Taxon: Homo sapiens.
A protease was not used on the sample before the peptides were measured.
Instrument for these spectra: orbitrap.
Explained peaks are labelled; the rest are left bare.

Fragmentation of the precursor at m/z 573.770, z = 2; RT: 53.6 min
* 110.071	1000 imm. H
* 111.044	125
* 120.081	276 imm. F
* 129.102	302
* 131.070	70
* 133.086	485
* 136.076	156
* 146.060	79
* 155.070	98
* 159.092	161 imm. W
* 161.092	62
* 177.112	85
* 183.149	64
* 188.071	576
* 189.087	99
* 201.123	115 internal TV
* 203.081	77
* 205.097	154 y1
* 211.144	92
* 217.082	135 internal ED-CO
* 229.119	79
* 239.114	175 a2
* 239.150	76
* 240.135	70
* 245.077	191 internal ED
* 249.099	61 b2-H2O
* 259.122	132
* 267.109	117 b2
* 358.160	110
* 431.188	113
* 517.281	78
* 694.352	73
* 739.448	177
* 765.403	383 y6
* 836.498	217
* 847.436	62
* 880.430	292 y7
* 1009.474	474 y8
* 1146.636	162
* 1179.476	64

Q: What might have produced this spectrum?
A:
1. HEDGTVRFW, 0.99

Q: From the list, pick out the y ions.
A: y1, y6, y7 and y8.

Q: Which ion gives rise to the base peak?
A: The annotation at m/z 110.071 is imm. H, which stands for the immonium ion of histidine.